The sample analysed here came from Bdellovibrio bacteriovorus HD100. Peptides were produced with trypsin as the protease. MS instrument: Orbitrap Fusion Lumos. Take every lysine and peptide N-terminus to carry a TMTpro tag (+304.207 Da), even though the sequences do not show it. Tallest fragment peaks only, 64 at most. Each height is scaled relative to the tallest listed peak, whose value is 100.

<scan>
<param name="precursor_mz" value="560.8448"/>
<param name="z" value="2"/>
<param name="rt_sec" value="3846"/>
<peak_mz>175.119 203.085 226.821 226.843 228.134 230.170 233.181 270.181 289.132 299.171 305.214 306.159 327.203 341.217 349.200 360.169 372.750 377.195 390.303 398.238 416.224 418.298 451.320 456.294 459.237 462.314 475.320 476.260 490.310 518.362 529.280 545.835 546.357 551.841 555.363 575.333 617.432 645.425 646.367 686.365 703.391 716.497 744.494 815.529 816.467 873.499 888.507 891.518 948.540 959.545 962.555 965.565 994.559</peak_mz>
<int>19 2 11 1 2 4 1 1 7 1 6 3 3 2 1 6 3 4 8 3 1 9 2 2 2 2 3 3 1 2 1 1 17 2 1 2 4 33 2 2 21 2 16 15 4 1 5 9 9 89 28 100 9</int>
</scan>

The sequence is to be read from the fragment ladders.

The uncharged mass of the precursor at m/z 560.8448 (2+) is 1119.675 Da.

y ladder from the C-terminus, baseline water + proton = 19.018:
y1 175.119: +156.101 = R
y2 306.159: +131.040 = M
y3 377.195: +71.036 = A
y4 476.260: +99.065 = V
y5 575.333: +99.073 = V
y6 646.367: +71.034 = A
y7 703.391: +57.024 = G
Whole peptide (MH+) minus the last y ion: 417.29 = L/I with the terminal +304.21

Start at 1.007 (a proton) and follow the b series from the N-terminus:
b1 418.298: +417.291 = L/I with the terminal +304.21
b2 475.320: +57.022 = G
b3 546.357: +71.037 = A
b4 645.425: +99.068 = V
b5 744.494: +99.069 = V
b6 815.529: +71.035 = A
Gap from the last b ion to MH+ - H2O: 287.14 = possibly M + R, or T + W

The assignment is IGAVVAMR, and calculation gives its mass as 1119.676 Da. Caveat: nothing in these steps tells L from I.

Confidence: 0.99
Fragment matches:
| m/z | ion |
|---|---|
| 175.119 | y1 |
| 228.134 | int GAV |
| 270.181 | int AVV |
| 289.132 | y2-NH3 |
| 305.214 | whole tag |
| 306.159 | y2 |
| 327.203 | int GAVV |
| 341.217 | int AVVA |
| 360.169 | y3-NH3 |
| 377.195 | y3 |
| 390.303 | a1 |
| 418.298 | b1 |
| 459.237 | y4-NH3 |
| 475.320 | b2 |
| 476.260 | y4 |
| 518.362 | a3 |
| 546.357 | b3 |
| 551.841 | p-H2O++ |
| 575.333 | y5 |
| 617.432 | a4 |
| 645.425 | b4 |
| 646.367 | y6 |
| 686.365 | y7-NH3 |
| 703.391 | y7 |
| 716.497 | a5 |
| 744.494 | b5 |
| 815.529 | b6 |